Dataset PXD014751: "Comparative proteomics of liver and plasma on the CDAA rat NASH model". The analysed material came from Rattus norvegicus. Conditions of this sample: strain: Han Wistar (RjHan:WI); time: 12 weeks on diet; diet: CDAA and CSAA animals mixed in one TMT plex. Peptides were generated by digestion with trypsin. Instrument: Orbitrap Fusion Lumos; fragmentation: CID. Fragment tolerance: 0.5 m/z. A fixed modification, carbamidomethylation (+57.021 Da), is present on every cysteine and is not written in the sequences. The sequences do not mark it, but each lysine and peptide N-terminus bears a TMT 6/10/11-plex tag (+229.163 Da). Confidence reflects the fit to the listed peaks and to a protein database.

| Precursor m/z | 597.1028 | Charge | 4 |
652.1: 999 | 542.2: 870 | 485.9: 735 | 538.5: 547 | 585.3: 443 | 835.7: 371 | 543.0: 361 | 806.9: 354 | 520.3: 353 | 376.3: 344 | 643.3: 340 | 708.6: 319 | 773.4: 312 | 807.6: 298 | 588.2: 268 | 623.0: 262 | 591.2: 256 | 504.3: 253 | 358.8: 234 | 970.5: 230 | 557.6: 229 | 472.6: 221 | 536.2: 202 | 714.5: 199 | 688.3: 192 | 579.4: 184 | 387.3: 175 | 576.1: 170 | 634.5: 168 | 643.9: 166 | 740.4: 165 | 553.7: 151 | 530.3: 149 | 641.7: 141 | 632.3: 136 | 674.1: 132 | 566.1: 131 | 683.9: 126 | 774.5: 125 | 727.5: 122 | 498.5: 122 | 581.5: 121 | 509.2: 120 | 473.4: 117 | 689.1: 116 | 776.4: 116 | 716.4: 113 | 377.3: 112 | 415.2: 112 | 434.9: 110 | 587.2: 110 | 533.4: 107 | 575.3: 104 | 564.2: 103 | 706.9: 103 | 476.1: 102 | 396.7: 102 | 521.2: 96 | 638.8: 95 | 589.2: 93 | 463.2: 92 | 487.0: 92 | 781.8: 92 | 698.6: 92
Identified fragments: 376.3 [y1] | 463.2 [y2] | 520.3 [y3] | 716.4 [y5] | 773.4 [y6] | 652.1 [y9²⁺] | 708.6 [y10²⁺] | 727.5 [b5] | 970.5 [b8] | 542.2 [b9²⁺] | 806.9 [b12²⁺] | 835.7 [b13²⁺] | 377.3 [y1 13C] | 521.2 [y3 13C] | 774.5 [y6 13C]
Suggested sequence: VVDALGN[Deamidated]AIDGKGPVGSK
Probability: 95%
PTMs: deamidation on N7 | Calculated mass: 2384.3884 Da | Matched intensity: 34%